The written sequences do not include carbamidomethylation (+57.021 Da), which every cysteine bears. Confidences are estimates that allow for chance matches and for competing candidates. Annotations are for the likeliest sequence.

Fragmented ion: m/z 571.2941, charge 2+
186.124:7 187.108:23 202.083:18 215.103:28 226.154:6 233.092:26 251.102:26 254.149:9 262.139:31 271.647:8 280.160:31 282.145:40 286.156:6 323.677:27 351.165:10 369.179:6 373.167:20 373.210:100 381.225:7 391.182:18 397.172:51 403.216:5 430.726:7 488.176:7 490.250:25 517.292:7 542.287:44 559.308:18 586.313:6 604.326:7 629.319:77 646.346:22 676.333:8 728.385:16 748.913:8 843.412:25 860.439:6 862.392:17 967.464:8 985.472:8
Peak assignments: 559.308 y4, 646.346 y5, 323.677 y5++, 373.210 y6++, 860.439 y7, 430.726 y7++, 282.145 b3, 397.172 b4, 967.464 b9, 542.287 y4-NH3, 629.319 y5-NH3, 728.385 y6-NH3, 843.412 y7-NH3, 254.149 a3, 369.179 a4, 187.108 int. VS, 215.103 int. VD
First choice: [Gln->pyro-Glu]-QAVDVSPMRR [near certain, 99%]
Mods: cyclisation to pyroglutamate on the N-terminus; Formula: C47H80N16O15S; Matched intensity: 62%; Backbone bonds with an ion: 5 of 9; Protein: 40S ribosomal protein S5 (LMXM_11_0960, E9ANP0); Protein's organism: Leishmania mexicana

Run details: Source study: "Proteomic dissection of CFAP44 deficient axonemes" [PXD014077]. Sample species: Leishmania mexicana MHOM/GT/2001/U1103. Conditions of this sample: strain: MHOM/GT/2001/U1103 Cas9 T7; material: flagellar skeletons (axonemes) of promastigotes; genotype: parental (Cas9 T7); extract: detergent- and salt-insoluble flagellar skeleton fraction. Protein cleavage by trypsin. Instrument = Q Exactive; fragmentation = HCD.